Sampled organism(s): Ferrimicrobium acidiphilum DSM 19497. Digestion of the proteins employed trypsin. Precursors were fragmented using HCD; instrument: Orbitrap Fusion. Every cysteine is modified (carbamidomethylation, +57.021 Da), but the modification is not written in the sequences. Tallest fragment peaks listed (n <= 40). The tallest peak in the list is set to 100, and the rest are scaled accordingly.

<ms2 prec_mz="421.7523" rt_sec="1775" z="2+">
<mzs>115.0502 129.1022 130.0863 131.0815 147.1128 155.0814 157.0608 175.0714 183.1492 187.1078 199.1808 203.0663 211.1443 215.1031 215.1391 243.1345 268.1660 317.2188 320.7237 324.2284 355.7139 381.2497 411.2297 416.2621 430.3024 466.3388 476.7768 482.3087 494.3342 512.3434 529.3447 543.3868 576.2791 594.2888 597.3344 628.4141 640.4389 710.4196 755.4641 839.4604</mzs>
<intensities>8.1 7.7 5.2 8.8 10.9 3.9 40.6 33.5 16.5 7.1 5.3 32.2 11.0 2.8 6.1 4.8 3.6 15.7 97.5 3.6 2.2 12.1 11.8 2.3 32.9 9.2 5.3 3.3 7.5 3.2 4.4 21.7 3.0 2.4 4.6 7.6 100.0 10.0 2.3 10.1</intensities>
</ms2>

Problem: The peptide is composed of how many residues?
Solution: It has 8 residues.

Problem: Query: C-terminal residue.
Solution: K, lysine.

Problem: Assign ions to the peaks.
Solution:
147.1128	y1
317.2188	y3
430.3024	y4
543.3868	y5
640.4389	y6
320.7237	y6^2
755.4641	y7
203.0663	b2
129.1022	y1-18
130.0863	y1-17
175.0714	a2
183.1492	internal PL-28
211.1443	internal PL
324.2284	internal PLL
381.2497	internal PLLG
494.3342	internal PLLGL

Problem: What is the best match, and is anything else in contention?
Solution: SDPLLGLK
Probability: 0.99
Could also be: n/a

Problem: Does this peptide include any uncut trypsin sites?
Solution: Missed sites: 0.

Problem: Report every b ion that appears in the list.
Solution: b2.

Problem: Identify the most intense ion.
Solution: It is y6 at m/z 640.4389: the last 6 residues (PLLGLK), charge 1+.

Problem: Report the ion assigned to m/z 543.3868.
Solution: The signal at m/z 543.3868 is annotated y5: the last 5 residues (LLGLK), charge 1+.